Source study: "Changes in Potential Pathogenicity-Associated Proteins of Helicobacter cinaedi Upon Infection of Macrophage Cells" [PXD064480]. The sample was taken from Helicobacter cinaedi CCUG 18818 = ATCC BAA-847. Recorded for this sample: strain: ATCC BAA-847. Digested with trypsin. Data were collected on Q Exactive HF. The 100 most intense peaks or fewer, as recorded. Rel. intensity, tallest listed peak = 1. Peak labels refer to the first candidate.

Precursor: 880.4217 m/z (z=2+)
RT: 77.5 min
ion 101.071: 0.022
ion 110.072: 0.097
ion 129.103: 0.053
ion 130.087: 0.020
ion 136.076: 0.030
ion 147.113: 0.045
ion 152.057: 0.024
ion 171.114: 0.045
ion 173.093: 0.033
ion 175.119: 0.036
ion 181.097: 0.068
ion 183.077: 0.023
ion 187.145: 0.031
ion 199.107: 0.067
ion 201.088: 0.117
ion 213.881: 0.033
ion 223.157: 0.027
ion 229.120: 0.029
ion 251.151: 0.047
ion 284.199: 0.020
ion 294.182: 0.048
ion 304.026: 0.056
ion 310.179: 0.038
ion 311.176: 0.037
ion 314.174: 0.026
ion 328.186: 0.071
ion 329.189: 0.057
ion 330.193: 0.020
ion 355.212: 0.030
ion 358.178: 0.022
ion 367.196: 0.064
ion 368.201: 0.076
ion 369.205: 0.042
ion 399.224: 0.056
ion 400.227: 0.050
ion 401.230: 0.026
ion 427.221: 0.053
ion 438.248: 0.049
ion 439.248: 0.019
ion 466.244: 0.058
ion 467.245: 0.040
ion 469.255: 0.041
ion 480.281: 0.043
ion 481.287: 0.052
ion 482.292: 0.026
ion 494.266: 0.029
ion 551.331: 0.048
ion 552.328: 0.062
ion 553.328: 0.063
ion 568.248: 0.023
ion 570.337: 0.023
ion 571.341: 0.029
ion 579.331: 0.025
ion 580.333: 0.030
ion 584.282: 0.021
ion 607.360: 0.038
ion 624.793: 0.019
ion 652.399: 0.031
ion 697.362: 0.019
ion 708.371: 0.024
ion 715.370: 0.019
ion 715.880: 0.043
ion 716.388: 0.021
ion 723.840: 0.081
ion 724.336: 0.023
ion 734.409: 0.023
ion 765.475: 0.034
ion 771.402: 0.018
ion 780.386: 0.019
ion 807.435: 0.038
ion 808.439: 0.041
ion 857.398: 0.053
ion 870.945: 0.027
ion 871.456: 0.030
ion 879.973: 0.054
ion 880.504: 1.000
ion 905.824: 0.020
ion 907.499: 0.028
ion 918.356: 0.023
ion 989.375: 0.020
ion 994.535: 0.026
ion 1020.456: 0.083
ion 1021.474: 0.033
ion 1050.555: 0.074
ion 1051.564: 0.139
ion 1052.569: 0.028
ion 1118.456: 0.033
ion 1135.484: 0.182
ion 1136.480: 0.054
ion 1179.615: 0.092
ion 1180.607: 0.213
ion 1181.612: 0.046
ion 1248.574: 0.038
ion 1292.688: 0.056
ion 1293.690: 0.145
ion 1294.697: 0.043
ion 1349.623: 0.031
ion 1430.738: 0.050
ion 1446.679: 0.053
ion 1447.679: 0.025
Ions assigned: y1 +K (147.113), y3 +HA (355.212), y4 +N (469.255), y5 +D (584.282), y6 +I (697.362), y7 +C[Carbamidomethyl] (857.398), y8 +Y (1020.456), y9 +N[Deamidated] (1135.484), y9²⁺ (568.248), y10 +I (1248.574), y10²⁺ (624.793), y11 +T (1349.623), y12 +P (1446.679), y12²⁺ (723.840), y13²⁺ +L (780.386), b2 +EA (201.088), b3 +L (314.174), y1-H2O (129.103), y1-NH3 (130.087), y9-NH3 (1118.456), b2-H2O (183.077), b5-H2O (494.266), a2 (173.093), int. PTIN[Deamidated] (427.221), immonium H (110.072), immonium Y (136.076), y12²⁺ 13C (724.336), y9 13C (1136.480), y12 13C (1447.679)
Putative peptide: EALPTIN[Deamidated]YC[Carbamidomethyl]IDNHAK (99%)
Elemental formula: C76H118N20O26S
Calculated monoisotopic mass: 1758.8247 Da
Explained intensity: 25%
Bonds covered: 12 of 14
Species: Helicobacter cinaedi
Neutral mass: 1758.829 Da
Residues the ladder does not order: E1-A2, H13-A14